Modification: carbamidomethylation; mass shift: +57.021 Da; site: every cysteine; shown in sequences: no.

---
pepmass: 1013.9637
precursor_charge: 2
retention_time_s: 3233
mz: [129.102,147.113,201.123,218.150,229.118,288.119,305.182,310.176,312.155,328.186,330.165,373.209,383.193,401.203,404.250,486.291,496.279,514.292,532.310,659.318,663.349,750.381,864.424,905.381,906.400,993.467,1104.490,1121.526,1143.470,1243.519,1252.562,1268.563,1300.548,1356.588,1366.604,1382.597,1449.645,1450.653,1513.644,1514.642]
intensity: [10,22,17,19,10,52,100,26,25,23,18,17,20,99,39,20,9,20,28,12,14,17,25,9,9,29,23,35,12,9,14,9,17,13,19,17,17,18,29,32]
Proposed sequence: ISEAIM(ox)NMQENSMQVSAK, 65% / ISEAIMNM(ox)QENSMQVSAK, 35%
Source protein: Glypican-6 (GPC6, Q9Y625) | Protein positions: 319-336 | Measured neutral mass: 2025.913 Da
Ions assigned (top candidate): 129.102 (y1-18) | 147.113 (y1) | 201.123 (b2) | 218.150 (y2) | 288.119 (internal-SEA) | 305.182 (y3) | 312.155 (b3-18) | 330.165 (b3) | 373.209 (a4) | 383.193 (b4-18) | 401.203 (b4) | 404.250 (y4) | 486.291 (a5) | 496.279 (b5-18) | 514.292 (b5) | 532.310 (y5) | 663.349 (y6) | 750.381 (y7) | 864.424 (y8) | 906.400 (b8) | 993.467 (y9) | 1104.490 (y10-17) | 1121.526 (y10) | 1252.562 (y11) | 1366.604 (y12) | 1449.645 (y13-64) | 1450.653 (y13-64+i) | 1513.644 (y13) | 1514.642 (y13+i)

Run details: The sample was obtained from Homo sapiens. The peptides come from proteins digested with trypsin. The experiment used HCD for fragmentation.